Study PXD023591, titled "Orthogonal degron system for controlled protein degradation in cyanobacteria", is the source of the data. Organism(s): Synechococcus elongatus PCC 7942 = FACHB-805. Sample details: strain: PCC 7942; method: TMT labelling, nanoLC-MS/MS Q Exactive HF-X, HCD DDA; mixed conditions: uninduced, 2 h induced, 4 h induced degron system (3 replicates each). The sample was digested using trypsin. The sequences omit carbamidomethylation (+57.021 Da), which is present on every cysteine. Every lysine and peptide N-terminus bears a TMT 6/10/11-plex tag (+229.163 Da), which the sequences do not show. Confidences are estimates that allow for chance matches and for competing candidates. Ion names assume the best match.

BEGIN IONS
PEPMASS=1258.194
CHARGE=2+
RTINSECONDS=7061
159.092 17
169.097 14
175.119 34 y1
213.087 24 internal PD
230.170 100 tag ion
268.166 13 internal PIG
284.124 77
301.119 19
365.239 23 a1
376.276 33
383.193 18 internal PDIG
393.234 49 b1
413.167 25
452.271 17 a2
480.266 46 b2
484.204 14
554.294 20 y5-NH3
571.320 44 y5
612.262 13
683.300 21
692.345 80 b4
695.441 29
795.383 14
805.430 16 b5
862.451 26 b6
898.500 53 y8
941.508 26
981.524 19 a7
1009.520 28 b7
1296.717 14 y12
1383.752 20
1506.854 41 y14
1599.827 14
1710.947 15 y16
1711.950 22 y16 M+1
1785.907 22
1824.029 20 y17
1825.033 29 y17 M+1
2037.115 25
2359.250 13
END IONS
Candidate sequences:
1. YSPDIGFPIGILDEVVPGLER: confident
Modifications: only the fixed ones
Formula: C114[13C]4H184N25[15N]O34
Calculated mass: 2514.3573 Da
Explained intensity: 66%
Cleavages seen: 10 of 20
Protein: ATPase (Synpcc7942_0181, Q31RV6)
Taxon: Synechococcus elongatus
Neutral mass: 2514.373 Da